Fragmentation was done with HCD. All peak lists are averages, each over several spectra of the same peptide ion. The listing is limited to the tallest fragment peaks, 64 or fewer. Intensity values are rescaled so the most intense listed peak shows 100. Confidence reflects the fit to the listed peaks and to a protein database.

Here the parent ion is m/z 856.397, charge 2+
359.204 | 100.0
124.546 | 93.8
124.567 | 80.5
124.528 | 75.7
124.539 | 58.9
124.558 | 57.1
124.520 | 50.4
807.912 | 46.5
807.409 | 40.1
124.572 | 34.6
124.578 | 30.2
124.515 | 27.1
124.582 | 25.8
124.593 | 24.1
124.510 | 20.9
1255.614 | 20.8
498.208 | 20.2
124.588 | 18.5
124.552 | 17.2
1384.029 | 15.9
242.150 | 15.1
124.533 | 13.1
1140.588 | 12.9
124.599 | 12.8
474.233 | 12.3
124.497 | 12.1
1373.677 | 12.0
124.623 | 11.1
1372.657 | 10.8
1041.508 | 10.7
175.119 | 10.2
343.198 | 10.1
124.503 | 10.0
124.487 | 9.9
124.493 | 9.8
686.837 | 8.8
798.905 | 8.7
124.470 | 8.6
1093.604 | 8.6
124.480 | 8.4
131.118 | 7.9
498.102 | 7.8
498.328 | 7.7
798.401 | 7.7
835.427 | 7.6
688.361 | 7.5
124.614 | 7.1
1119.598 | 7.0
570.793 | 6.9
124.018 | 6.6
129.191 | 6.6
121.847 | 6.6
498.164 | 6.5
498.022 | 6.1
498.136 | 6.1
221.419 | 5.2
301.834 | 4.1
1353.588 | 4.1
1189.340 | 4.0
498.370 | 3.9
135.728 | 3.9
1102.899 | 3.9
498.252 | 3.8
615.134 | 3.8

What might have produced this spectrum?
LQTMVS[Phospho]HFTIDPSR
Assignment confidence: near certain, 99%
Also possible: none found

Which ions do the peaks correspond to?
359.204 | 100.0 y3
124.546 | 93.8 unknown
124.567 | 80.5 unknown
124.528 | 75.7 unknown
124.539 | 58.9 unknown
124.558 | 57.1 unknown
124.520 | 50.4 unknown
807.912 | 46.5 precursor-H3PO4^2+ isotope
807.409 | 40.1 precursor-H3PO4^2+
124.572 | 34.6 unknown
124.578 | 30.2 unknown
124.515 | 27.1 unknown
124.582 | 25.8 unknown
124.593 | 24.1 unknown
124.510 | 20.9 unknown
1255.614 | 20.8 b11-H3PO4
498.208 | 20.2 unknown
124.588 | 18.5 unknown
124.552 | 17.2 unknown
1384.029 | 15.9 unknown
242.150 | 15.1 b2
124.533 | 13.1 unknown
1140.588 | 12.9 b10-H3PO4
124.599 | 12.8 unknown
474.233 | 12.3 b4
124.497 | 12.1 unknown
1373.677 | 12.0 y12-H3PO4 isotope
124.623 | 11.1 unknown
1372.657 | 10.8 y12-H3PO4
1041.508 | 10.7 y9-H3PO4
175.119 | 10.2 y1
343.198 | 10.1 b3
124.503 | 10.0 unknown
124.487 | 9.9 unknown
124.493 | 9.8 unknown
686.837 | 8.8 y12-H3PO4^2+
798.905 | 8.7 unknown
124.470 | 8.6 unknown
1093.604 | 8.6 unknown
124.480 | 8.4 unknown
131.118 | 7.9 unknown
498.102 | 7.8 unknown
498.328 | 7.7 unknown
798.401 | 7.7 unknown
835.427 | 7.6 y7
688.361 | 7.5 y6
124.614 | 7.1 unknown
1119.598 | 7.0 unknown
570.793 | 6.9 b10-H3PO4^2+
124.018 | 6.6 unknown
129.191 | 6.6 unknown
121.847 | 6.6 unknown
498.164 | 6.5 unknown
498.022 | 6.1 unknown
498.136 | 6.1 unknown
221.419 | 5.2 unknown
301.834 | 4.1 unknown
1353.588 | 4.1 b11
1189.340 | 4.0 unknown
498.370 | 3.9 unknown
135.728 | 3.9 unknown
1102.899 | 3.9 unknown
498.252 | 3.8 unknown
615.134 | 3.8 unknown